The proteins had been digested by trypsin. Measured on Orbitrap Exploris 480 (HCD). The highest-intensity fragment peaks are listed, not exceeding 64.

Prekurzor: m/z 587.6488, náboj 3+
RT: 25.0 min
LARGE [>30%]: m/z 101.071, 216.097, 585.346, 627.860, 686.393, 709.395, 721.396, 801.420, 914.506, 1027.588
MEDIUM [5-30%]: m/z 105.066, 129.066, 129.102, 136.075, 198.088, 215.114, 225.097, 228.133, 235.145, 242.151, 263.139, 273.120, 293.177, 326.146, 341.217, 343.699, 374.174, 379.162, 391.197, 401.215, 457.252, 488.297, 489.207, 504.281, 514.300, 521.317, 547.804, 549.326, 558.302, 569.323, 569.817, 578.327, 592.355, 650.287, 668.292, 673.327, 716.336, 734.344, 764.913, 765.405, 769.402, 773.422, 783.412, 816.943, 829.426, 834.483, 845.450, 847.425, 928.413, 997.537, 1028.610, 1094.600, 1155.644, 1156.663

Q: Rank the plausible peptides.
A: AGSQYVQLLDTPANRK
P(correct): 99%
Not ruled out: nothing close

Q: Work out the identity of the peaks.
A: 488.297 = y4; 585.346 = y5; 293.177 = y5²⁺; 686.393 = y6; 343.699 = y6²⁺; 801.420 = y7; 401.215 = y7²⁺; 914.506 = y8; 1027.588 = y9; 514.300 = y9²⁺; 1155.644 = y10; 578.327 = y10²⁺; 627.860 = y11²⁺; 709.395 = y12²⁺; 773.422 = y13²⁺; 816.943 = y14²⁺; 845.450 = y15²⁺; 129.066 = b2; 216.097 = b3; 734.344 = b7; 847.425 = b8; 129.102 = y1-H2O; 783.412 = y7-H2O; 569.323 = y10-H2O²⁺; 569.817 = y10-NH3²⁺; 764.913 = y13-NH3²⁺; 198.088 = b3-H2O; 326.146 = b4-H2O; 489.207 = b5-H2O; 716.336 = b7-H2O; 829.426 = b8-H2O; 101.071 = a2; 228.133 = int(VQ); 235.145 = int(YV-CO); 242.151 = int(QL); 263.139 = int(YV); 273.120 = int(GSQ); 341.217 = int(VQL); 379.162 = int(SQY); 391.197 = int(QYV); 504.281 = int(YVQL); 136.075 = imm. Y
Another precursor seems to contribute: SHLENSPYLEAFKAR, 3+, precursor 587.97. Ions: 225.097 = b2; 521.317 = y4; 592.355 = y5; 721.396 = y6; 834.483 = y7; 928.413 = b8; 1094.600 = y9